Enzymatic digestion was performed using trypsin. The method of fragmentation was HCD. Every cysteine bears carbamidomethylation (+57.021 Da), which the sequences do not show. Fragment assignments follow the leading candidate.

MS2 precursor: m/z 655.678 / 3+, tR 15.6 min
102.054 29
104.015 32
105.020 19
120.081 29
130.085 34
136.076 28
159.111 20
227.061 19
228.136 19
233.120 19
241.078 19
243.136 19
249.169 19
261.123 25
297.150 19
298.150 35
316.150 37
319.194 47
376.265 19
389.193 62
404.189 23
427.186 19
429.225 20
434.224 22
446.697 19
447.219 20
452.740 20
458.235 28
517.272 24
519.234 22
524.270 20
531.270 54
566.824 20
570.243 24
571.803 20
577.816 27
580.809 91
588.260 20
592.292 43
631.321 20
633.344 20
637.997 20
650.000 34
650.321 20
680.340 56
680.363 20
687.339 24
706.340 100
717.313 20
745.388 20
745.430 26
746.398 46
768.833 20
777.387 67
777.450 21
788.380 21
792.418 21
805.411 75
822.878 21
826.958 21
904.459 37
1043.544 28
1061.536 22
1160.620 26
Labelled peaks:
- y_3 +TAK, 319.194
- y_4 +D, 434.224
- y_6 +SA, 592.292
- y_7 +N, 706.340
- y_8 +V, 805.411
- y_9 +V, 904.459
- y_9++, 452.740
- b_4, 519.234
- b_9, 1061.536
- b_9++, 531.270
- b_10 +V, 1160.620
- b_10++, 580.809
- y_1-NH3, 130.085
- y_8-NH3, 788.380
- b_8-H2O++, 458.235
- b_9-H2O, 1043.544
- b_10-H2O++, 571.803
- p-NH3+++, 650.000
- immonium F, 120.081
- immonium Y, 136.076
Candidate sequences:
#1 FAHYIITSQVVNSADTAK (prob. 90%)
Formula: C88H137N23O28
Calculated monoisotopic mass: 1964.0003 Da
Backbone bonds with an ion: 7 of 17